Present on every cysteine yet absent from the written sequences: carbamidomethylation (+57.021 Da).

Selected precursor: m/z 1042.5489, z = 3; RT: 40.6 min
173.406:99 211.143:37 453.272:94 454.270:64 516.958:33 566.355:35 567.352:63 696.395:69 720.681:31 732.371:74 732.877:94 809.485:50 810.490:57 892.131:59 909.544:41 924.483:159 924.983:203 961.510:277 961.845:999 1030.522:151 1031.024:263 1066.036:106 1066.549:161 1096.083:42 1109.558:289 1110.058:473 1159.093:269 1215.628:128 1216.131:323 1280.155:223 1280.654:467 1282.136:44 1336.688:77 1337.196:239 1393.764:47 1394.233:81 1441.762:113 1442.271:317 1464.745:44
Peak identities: 732.371 -> y12++; 924.483 -> y15++; 1030.522 -> y17++; 1066.036 -> y18++; 1109.558 -> y19++; 1159.093 -> y20++; 1215.628 -> y21++; 1280.155 -> y22++; 1336.688 -> y23++; 1441.762 -> y25++; 961.510 -> y25+++; 454.270 -> b5+; 567.352 -> b6+; 696.395 -> b7+; 809.485 -> b8+; 453.272 -> int(PLLE); 566.355 -> int(PLLEI); 732.877 -> y12++ isotope; 924.983 -> y15++ isotope; 1031.024 -> y17++ isotope; 1110.058 -> y19++ isotope; 1216.131 -> y21++ isotope; 1280.654 -> y22++ isotope; 1337.196 -> y23++ isotope; 1442.271 -> y25++ isotope
Proposed peptides: {"SGVPLLEIVSAPDIRDPEEAKEYVTELR": "90%"}
Formula: C138H225N35O47
Precursor error: -1.4 ppm
Matched intensity: 72%
Bond coverage: 10 of 27
From protein: Aspartyl/glutamyl-tRNA(Asn/Gln) amidotransferase subunit B (gatB, A0A0D8FYL8)
Neutral mass: 3124.625 Da
Order not shown by the fragments: S1-V3, P4-L5, P12-D13, I14-D16, P17-R28

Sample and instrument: Sample from Ferrimicrobium acidiphilum DSM 19497. Sample conditions: strain: DSM 19497; material: cells. Proteins were proteolysed with trypsin. The mass spectrometer used was Orbitrap Fusion, with HCD as the fragmentation method.